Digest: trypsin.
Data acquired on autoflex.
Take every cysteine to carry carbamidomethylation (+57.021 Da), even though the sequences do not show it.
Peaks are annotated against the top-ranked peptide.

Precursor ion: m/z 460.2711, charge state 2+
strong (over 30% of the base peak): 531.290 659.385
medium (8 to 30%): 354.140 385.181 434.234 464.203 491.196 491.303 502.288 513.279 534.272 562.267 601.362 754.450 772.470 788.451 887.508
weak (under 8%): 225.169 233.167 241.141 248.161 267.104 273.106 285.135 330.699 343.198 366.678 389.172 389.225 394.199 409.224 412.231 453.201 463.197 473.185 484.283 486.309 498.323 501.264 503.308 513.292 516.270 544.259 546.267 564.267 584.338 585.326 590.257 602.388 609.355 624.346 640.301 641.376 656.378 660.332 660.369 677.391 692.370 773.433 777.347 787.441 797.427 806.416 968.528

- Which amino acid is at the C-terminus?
  Lysine [K].

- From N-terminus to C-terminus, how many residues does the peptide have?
  The peptide has 7 residues.

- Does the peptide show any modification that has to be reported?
  No modification to report.

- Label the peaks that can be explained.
  248.161 y2 +TK, 434.234 y3 +W, 531.290 y4 +P, 659.385 y5 +K, 772.470 y6 +L, 486.309 b4, 773.433 b6 +WT, 513.279 y4-H2O, 641.376 y5-H2O, 754.450 y6-H2O, 233.167 a2, 412.231 internal-KPW

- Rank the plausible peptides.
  {"FLKPWTK": "99%"}